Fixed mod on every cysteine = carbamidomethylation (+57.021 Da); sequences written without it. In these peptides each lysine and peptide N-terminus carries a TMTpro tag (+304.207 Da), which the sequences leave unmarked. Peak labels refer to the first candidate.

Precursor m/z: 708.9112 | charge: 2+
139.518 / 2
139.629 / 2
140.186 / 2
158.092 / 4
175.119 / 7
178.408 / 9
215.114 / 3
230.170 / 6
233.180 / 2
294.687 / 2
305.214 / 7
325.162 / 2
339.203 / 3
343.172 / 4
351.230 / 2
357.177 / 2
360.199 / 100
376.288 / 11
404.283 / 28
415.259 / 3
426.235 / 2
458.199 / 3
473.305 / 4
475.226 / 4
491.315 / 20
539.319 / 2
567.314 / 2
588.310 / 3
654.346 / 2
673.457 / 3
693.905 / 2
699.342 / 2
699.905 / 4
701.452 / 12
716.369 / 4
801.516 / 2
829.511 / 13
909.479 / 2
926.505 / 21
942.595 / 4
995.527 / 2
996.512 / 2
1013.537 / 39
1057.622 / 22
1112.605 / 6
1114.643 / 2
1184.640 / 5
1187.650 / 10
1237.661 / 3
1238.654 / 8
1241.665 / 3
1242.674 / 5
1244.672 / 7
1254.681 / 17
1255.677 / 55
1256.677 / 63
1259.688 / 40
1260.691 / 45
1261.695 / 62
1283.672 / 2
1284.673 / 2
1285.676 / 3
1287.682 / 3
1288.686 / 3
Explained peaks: 175.119 (y1) | 360.199 (y4) | 475.226 (y5) | 588.310 (y6) | 716.369 (y7) | 926.505 (y9) | 1013.537 (y10) | 404.283 (b1) | 491.315 (b2) | 701.452 (b4) | 829.511 (b5) | 942.595 (b6) | 1057.622 (b7) | 1114.643 (b8) | 158.092 (y1-NH3) | 215.114 (y2-NH3) | 343.172 (y4-NH3) | 458.199 (y5-NH3) | 699.342 (y7-NH3) | 909.479 (y9-NH3) | 995.527 (y10-H2O) | 996.512 (y10-NH3) | 473.305 (b2-H2O) | 376.288 (a1) | 673.457 (a4) | 801.516 (a5) | 699.905 (prec-H2O(2+)) | 339.203 (internal PIQ) | 357.177 (internal QID) | 426.235 (internal SPIQ) | 567.314 (internal PIQID) | 305.214 (cleaved tag)
Match: VSPIQIDGAGR 0.99
Monoisotopic mass: 1415.8057 Da; Mass error: +1.5 ppm; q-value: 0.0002; Organism: Homo sapiens; Neutral mass: 1415.808 Da; Residues the ladder does not order: P3-I4, A9-G10

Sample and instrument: The sample was prepared from Homo sapiens. The sample was digested using trypsin. Recorded with HCD fragmentation (instrument: Orbitrap Fusion Lumos).